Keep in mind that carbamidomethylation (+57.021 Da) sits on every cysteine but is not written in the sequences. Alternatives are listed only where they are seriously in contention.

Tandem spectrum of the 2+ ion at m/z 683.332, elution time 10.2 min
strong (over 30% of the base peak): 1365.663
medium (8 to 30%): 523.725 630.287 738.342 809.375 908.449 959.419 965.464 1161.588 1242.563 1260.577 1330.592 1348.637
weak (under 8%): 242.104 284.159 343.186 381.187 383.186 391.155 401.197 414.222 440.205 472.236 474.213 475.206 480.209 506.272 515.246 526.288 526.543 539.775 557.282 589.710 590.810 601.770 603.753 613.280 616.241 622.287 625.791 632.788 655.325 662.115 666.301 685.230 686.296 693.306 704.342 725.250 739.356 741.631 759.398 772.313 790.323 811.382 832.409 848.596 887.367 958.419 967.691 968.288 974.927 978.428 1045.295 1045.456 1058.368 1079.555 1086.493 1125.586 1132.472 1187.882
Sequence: GETLGVAPNENHK - 90%
Modified residues: none
Molecular formula: C57H92N18O21
Share of listed intensity explained: 22%
Cleavages seen: 5 of 12
Neutral mass: 1364.649 Da
Order not shown by the fragments: G1-T3, P8-K13
Fragment annotation: 809.375 y7, 738.342 y6, 965.464 y9, 1161.588 y11-H2O, 908.449 y8, 601.770 b12-NH3^2+, 557.282 b6, 539.775 y10^2+, 383.186 b4-H2O, 381.187 y3-NH3, 440.205 b5-H2O, 401.197 b4

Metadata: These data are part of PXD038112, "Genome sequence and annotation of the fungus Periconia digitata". Sample species: Periconia digitata. Recorded for this sample: strain: Y3 (CNCM I-4278); material: mycelium. Digestion of the proteins employed trypsin. Instrument: timsTOF Pro.